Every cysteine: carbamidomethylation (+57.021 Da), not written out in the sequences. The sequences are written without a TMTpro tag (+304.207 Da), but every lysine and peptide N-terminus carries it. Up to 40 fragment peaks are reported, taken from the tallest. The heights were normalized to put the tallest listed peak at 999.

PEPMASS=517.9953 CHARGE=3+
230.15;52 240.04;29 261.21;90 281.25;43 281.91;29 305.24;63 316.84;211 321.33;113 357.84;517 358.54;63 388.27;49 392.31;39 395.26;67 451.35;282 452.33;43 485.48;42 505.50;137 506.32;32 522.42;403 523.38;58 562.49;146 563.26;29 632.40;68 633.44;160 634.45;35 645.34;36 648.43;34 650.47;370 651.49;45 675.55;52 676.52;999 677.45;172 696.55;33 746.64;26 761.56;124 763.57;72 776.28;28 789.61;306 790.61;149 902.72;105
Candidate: SLGNILQAK 99%
Precursor mass error: -0.0 ppm; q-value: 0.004; Organism: Homo sapiens; Measured neutral mass: 1550.964 Da; Stretches of unproven order: none
Ions assigned:
| m/z | ion |
|---|---|
| 392.31 | b1 |
| 395.26 | b5²⁺ |
| 451.35 | y1 |
| 452.33 | y1 iso1 |
| 505.50 | b2 |
| 506.32 | b2 iso1 |
| 522.42 | y2 |
| 523.38 | y2 iso1 |
| 562.49 | b3 |
| 633.44 | y3-NH3 |
| 634.45 | y3-NH3 iso1 |
| 650.47 | y3 |
| 651.49 | y3 iso1 |
| 676.52 | b4 |
| 677.45 | b4 iso1 |
| 761.56 | a5 |
| 763.57 | y4 |
| 789.61 | b5 |
| 790.61 | b5 iso1 |
| 902.72 | b6 |

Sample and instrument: The analysed material came from Homo sapiens. Protease: trypsin. Instrument = Orbitrap Eclipse; fragmentation = HCD. Low-resolution MS/MS; allow 0.5 m/z on fragment masses.